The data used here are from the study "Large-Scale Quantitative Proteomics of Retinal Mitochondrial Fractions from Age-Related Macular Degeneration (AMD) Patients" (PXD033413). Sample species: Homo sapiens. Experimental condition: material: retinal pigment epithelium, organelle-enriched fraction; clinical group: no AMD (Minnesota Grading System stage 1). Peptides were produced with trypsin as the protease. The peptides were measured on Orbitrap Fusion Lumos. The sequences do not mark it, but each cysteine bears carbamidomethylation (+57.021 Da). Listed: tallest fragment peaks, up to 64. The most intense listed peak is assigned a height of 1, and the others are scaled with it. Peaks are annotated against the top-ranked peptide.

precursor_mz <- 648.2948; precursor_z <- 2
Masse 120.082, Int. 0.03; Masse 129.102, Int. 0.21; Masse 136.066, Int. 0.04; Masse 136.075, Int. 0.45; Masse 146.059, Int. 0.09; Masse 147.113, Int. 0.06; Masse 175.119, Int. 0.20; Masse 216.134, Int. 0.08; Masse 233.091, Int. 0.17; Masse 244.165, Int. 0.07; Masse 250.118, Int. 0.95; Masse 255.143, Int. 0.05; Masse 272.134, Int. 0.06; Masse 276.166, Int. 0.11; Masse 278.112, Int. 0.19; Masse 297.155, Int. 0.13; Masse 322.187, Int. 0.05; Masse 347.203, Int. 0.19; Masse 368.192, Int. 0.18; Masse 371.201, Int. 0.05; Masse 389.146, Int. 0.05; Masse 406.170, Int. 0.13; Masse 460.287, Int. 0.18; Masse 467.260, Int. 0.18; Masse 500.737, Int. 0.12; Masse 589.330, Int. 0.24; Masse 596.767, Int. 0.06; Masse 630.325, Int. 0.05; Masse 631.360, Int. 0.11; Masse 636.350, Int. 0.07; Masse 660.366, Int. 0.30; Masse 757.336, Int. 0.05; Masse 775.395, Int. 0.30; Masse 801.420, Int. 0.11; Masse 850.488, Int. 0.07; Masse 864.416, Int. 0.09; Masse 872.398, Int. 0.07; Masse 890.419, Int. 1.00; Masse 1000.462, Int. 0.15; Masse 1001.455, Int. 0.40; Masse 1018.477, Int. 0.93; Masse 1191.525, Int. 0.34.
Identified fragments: 175.119 -> y1; 276.166 -> y2; 347.203 -> y3; 460.287 -> y4; 589.330 -> y5; 660.366 -> y6; 775.395 -> y7; 890.419 -> y8; 1018.477 -> y9; 278.112 -> b2; 406.170 -> b3; 1000.462 -> y9-H2O; 1001.455 -> y9-NH3; 500.737 -> y9-H2O 2+; 389.146 -> b3-NH3; 250.118 -> a2; 136.075 -> imm(Y)
Putative peptide: NYQDDAELATR
Probability correct: 99%
Mods: none
Formula: C53H82N16O22
Calculated mass: 1294.5790 Da
Mass error: -3.0 ppm
Intensity explained: 70%
Cleavages seen: 9 of 10
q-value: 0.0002
Precursor neutral mass: 1294.575 Da
Cleavage: one end was not made by the enzyme
Residues whose order the peaks leave open: N1-Y2